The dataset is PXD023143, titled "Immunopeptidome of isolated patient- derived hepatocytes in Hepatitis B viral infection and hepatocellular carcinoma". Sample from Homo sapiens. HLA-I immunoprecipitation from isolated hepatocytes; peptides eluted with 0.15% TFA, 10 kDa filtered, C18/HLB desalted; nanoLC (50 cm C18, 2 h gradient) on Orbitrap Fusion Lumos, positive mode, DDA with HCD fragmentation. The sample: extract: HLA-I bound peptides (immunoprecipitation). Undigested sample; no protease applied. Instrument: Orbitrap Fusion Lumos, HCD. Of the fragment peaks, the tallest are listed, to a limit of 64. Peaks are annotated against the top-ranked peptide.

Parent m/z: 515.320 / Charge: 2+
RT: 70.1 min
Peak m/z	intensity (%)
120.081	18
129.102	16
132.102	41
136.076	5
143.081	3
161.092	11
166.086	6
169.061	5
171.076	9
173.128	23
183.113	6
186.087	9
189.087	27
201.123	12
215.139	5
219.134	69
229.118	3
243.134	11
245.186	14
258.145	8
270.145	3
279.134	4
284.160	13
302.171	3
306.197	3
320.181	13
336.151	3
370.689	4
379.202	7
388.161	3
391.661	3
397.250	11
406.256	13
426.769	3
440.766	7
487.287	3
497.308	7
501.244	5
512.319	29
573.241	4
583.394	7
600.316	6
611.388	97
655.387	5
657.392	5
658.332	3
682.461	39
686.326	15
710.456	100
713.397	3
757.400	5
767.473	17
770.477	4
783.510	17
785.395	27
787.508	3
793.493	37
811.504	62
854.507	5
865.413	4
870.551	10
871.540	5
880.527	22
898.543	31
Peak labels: y1 +I 132.102; y2 +S 219.134; y3 +T 320.181; b4 512.319; b5 +V 611.388; b5++ 306.197; b6 +V 710.456; b7 +T 811.504; b7++ 406.256; b8 +S 898.543; y2-H2O 201.123; y3-H2O 302.171; b7-H2O 793.493; b7-H2O++ 397.250; b8-H2O 880.527; b8-H2O++ 440.766; a5 583.394; a6 682.461; a7 783.510; TS-CO internal 161.092; TS-H2O internal 171.076; TS internal 189.087; LE-CO internal 215.139; EV internal 229.118; LE internal 243.134
Best match: RLLEVVTSI (99%)
Theoretical neutral mass: 1028.6230 Da; Source protein: ADP-dependent glucokinase (ADPGK, Q9BRR6); Order taken from the database: R1-E4